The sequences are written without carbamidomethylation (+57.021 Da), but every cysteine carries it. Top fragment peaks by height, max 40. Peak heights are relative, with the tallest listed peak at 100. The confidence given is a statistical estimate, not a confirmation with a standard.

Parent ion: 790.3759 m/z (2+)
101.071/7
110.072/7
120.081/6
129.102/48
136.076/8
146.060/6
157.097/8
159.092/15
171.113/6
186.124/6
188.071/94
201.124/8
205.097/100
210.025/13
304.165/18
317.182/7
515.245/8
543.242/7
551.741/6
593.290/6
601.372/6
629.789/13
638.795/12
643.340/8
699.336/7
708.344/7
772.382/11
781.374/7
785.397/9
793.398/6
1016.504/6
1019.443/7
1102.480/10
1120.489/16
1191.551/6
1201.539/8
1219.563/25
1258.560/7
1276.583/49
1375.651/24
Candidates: {"KTSPTQESCTVGVW": "firm"}
Modifications: only the fixed ones
Formula: C67H106N18O24S
Error: +1.5 ppm
Explained intensity: 65%
Bond coverage: 8 of 13
From protein: Zinc finger FYVE domain-containing protein 1 (ZFYVE1, Q9HBF4)
Protein's organism: Homo sapiens
Residues the ladder does not order: K1-S3, P4-Q6, S8-C9
Peak identities:
imm(Q) 101.07
internal-VG-CO 129.10
internal-VG 157.10
imm(W) 159.09
internal-TV 201.12
y1 205.10
y2 304.17
b3 317.18
internal-PTQES 543.24
b10-H2O++ 551.74
b12-H2O++ 629.79
b12++ 638.80
b6 643.34
b7 772.38
p-H2O++ 781.37
b9 1019.44
b10-H2O 1102.48
b10 1120.49
b11 1219.56
b12 1276.58
b13 1375.65

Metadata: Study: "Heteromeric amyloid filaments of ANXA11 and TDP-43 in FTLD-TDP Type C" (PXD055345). organism=Homo sapiens. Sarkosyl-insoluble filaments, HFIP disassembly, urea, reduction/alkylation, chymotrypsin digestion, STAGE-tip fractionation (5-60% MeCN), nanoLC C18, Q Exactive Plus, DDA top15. Recorded for this sample: material: prefrontal cortex, sarkosyl-insoluble filament extract; clinical group: FTLD-TDP type C; extract: sarkosyl-insoluble, chymotrypsin digest; fraction: 2. Proteolysis: chymotrypsin. Tandem mass spectra were obtained on Q Exactive Plus by means of HCD fragmentation.